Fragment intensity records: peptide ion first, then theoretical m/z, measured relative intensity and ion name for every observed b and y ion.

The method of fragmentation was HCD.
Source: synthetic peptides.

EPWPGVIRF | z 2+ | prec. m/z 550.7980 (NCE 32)
166.086 39 y1
227.103 34 b2
322.187 60 y2
344.711 382 y6 2+
413.182 18 b3
435.271 112 y3
437.750 28 y7 2+
486.277 6 y8 2+
510.235 2 b4
534.340 82 y4
591.361 259 y5
688.414 999 y6
874.493 140 y7
971.546 3 y8

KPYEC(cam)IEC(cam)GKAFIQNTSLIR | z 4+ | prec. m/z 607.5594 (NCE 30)
175.119 216 y1
226.155 146 b2
288.203 261 y2
295.187 42 y5 2+
339.649 48 b5 2+
389.218 63 b3
401.287 346 y3
488.319 999 y4
518.261 142 b4
633.286 109 b10 2+
668.805 274 b11 2+
678.292 324 b5
703.410 770 y6
742.339 656 b12 2+
791.376 328 b6
798.881 338 b13 2+
831.468 124 y7
862.910 135 b14 2+
920.418 249 b7

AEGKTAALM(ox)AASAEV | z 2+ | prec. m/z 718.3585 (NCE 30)
118.086 63 y1
201.087 612 b2
247.129 272 y2
258.108 36 b3
315.166 43 b7 2+
318.166 115 y3
371.708 37 b8 2+
386.203 66 b4
405.198 108 y4
445.226 930 b9 2+
480.745 999 b10 2+
487.251 82 b5
516.263 406 b11 2+
547.272 48 y6
558.288 212 b6
559.779 236 b12 2+
595.298 54 b13 2+
618.319 16 y13 2+
629.325 261 b7
659.819 61 b14 2+
694.308 60 y7
742.409 351 b8
807.392 34 y8
889.445 265 b9
960.482 212 b10
1031.519 287 b11
1118.551 152 b12
1189.588 146 b13
1235.630 35 y13
1318.631 29 b14

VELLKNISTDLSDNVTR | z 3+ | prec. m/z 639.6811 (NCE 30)
175.119 134 y1
229.118 721 b2
276.167 110 y2
342.202 242 b3
346.172 43 y6 2+
375.235 67 y3
402.714 45 y7 2+
449.274 38 b8 2+
455.286 72 b4
489.278 235 y4
510.751 19 y9 2+
557.311 150 b10 2+
604.305 389 y5
657.369 65 b12 2+
691.337 999 y6
731.878 106 y13 2+
788.420 123 y14 2+
804.421 261 y7
810.508 120 b7
821.438 36 b15 2+
844.963 204 y15 2+
897.540 45 b8
909.484 81 y16 2+
919.448 204 y8
1020.496 142 y9
1107.528 87 y10
1113.615 187 b10
1334.655 46 y12

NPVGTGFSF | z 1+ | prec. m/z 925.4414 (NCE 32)
166.086 86 y1
212.103 664 b2
253.118 415 y2
311.171 999 b3
368.193 339 b4
400.187 83 y3
469.241 164 b5
526.262 231 b6
558.256 52 y5
615.277 154 y6
673.330 170 b7
714.346 78 y7
760.362 59 b8
811.398 303 y8

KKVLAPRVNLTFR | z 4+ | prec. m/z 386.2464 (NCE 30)
129.102 84 b2 2+
161.597 6 y2 2+
175.119 91 y1
212.121 16 y3 2+
235.178 10 b4 2+
257.197 74 b2
265.185 2 b7 3+
268.663 6 y4 2+
270.697 14 b5 2+
322.187 342 y2
334.866 33 y8 3+
336.222 10 b9 3+
356.266 22 b3
397.274 9 b7 2+
407.599 2 b11 3+
423.235 274 y3
446.808 9 b8 2+
453.269 29 y7 2+
469.350 18 b4
471.961 4 y12 3+
501.796 999 y8 2+
503.830 182 b9 2+
536.319 20 y4
537.314 180 y9 2+
540.387 11 b5
560.372 28 b10 2+
593.856 35 y10 2+
643.391 6 y11 2+
650.362 8 y5
749.430 12 y6

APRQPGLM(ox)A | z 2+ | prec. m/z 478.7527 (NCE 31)
169.097 24 b2
237.090 382 y2
304.169 175 b6 2+
325.198 167 b3
350.174 26 y3
360.711 212 b7 2+
434.229 137 b8 2+
443.234 61 y8 2+
453.257 211 b4
504.249 92 y5
550.310 18 b5
607.331 416 b6
720.415 999 b7
788.408 69 y7
867.451 23 b8
885.461 34 y8

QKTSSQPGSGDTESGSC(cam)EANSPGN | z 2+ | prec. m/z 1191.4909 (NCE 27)
190.082 27 y2
287.135 999 y3
374.167 372 y4
488.210 56 y5
559.247 41 y6
660.331 274 b6
901.437 47 b9
1004.911 32 b20 2+
1048.427 251 b21 2+
1073.486 96 b11
1079.406 51 y11
1125.464 101 b23 2+
1303.576 42 b13
1722.651 54 y18

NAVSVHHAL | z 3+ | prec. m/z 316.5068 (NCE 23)
132.102 86 y1
186.087 24 b2
203.139 56 y2
239.132 77 y4 2+
285.156 63 b3
288.666 171 y5 2+
332.182 999 y6 2+
340.198 119 y3
381.716 490 y7 2+
417.235 52 y8 2+
477.257 293 y4
576.325 65 y5
663.357 260 y6